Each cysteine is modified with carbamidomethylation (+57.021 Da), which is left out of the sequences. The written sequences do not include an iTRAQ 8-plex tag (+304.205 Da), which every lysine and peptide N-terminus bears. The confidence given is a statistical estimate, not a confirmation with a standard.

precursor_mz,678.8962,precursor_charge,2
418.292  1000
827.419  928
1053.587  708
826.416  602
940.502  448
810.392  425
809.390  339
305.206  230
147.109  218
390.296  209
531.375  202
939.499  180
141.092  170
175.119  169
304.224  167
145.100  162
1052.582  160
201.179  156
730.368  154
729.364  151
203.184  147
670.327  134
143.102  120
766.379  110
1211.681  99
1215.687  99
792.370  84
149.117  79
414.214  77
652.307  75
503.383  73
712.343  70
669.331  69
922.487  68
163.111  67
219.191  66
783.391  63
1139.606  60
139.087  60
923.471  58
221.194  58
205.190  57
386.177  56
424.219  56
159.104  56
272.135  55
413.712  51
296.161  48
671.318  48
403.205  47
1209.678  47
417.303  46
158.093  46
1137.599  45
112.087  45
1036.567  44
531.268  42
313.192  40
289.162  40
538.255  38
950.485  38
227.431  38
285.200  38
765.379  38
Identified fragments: 175.119 is y1 +R; 289.162 is y2 +N; 403.205 is y3 +N; 531.268 is y4 +Q; 729.364 is y6 +PT; 826.416 is y7 +P; 413.712 is y7(2+); 939.499 is y8 +L; 531.375 is b2 +LL; 158.093 is y1-NH3; 272.135 is y2-NH3; 386.177 is y3-NH3; 712.343 is y6-NH3; 809.390 is y7-NH3; 503.383 is a2; 296.161 is int. PPT; 424.219 is int. PPTQ; 652.307 is int. PPTQNN; 112.087 is immonium R-NH3
ID: LLPPTQNNR 0.99
Elemental formula: C52[13C]7H101N18[15N]O17
Calculated mass: 1355.7828 Da
Mass error: -3.6 ppm
Matched intensity: 25%
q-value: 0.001
Precursor neutral mass: 1355.778 Da
Order not shown by the fragments: P4-T5

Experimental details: Sample origin: Capra hircus. Sample details: strain: Anhui white goat; material: ovary; itraq mix: prepubertal and pubertal ovaries. Digestion was done with trypsin. Run on Q Exactive HF.